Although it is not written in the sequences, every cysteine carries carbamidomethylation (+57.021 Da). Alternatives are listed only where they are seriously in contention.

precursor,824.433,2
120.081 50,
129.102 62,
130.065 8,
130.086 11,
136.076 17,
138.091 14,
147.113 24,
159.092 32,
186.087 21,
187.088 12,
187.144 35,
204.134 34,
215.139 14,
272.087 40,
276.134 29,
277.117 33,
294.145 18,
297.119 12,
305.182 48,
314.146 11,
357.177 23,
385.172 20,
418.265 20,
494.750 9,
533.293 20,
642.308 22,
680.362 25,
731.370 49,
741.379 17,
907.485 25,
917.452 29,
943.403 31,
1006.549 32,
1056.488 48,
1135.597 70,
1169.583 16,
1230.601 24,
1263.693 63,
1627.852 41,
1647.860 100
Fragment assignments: 147.11 [y1 +K]; 204.13 [y2 +G]; 305.18 [y3 +T]; 418.27 [y4 +I]; 533.29 [y5 +D]; 680.36 [y6 +F]; 907.49 [y8 +NI]; 1006.55 [y9 +V]; 1135.60 [y10 +E]; 1263.69 [y11 +K]; 272.09 [b2 +[Formyl]-EN]; 385.17 [b3 +I]; 642.31 [b5 +KE]; 741.38 [b6 +V]; 1230.60 [b10]; 129.10 [y1-H2O]; 130.09 [y1-NH3]; 357.18 [a3]; 1647.86 [p]; 187.14 [internal IT-CO]; 215.14 [internal IT]; 120.08 [Imm-F]
Proposed peptide: [Formyl]-ENIKEVNIFDITGK
Estimated probability: 0.90
Modifications: formylation on the N-terminus
Monoisotopic mass: 1646.8516 Da
Protein's organism: Flavobacterium johnsoniae
Precursor neutral mass: 1646.851 Da
Order taken from the database: E1-N2, N7-I8

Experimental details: The origin of the sample is Flavobacterium johnsoniae. Recorded for this sample: strain: CJ1827 (streptomycin-resistant derivative of ATCC 17061); material: cell lysate; medium: Casitone Yeast Extract (CYE); extract: anti-GFP co-immunoprecipitation after DSSO cross-linking. Cleaved with trypsin. Mass spectrometer used: Q Exactive Plus. Fragment m/z values are singly charged equivalents where a charge could be assigned, and as recorded otherwise.